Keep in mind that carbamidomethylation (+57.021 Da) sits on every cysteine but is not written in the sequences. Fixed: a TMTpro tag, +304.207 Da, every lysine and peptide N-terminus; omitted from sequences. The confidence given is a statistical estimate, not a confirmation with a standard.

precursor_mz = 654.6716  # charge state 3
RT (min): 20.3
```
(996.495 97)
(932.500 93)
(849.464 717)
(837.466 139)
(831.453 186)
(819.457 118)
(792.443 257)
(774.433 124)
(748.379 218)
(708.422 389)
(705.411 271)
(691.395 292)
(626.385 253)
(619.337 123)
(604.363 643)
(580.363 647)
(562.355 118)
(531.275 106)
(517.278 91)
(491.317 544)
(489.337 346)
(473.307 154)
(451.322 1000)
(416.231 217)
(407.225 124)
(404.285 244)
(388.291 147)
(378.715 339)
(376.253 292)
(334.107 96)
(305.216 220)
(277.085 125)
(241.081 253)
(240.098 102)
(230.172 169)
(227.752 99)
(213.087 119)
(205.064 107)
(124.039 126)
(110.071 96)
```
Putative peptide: AIDTSGM[Oxidation]EEQEK (0.99)
Modified residues: oxidation on M7 | Elemental formula: C69[13C]14H138N16[15N]4O31S | Mass error: +1.1 ppm | Cleavages seen: 11 of 11 | Protein's organism: Homo sapiens | Neutral mass: 1960.993 Da
Peak assignments: internal GM[Oxidation] 205.064, internal M[Oxidation]E 277.085, tag ion 305.216, internal GM[Oxidation]E 334.107, b1 376.253, y1 451.322, b2 489.337, y2-H2O 562.355, y2 580.363, b3 604.363, y3-NH3 691.395, b4 705.411, y3 708.422, b5-H2O 774.433, b5 792.443, y4-H2O 819.457, b6-H2O 831.453, y4 837.466, b6 849.464, b7-CH4SO 932.500, b7 996.495

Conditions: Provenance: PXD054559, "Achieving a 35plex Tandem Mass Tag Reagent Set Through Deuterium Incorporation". The sample derives from Homo sapiens. Sample conditions: material: cells. Digest: trypsin. Spectra were acquired by HCD fragmentation.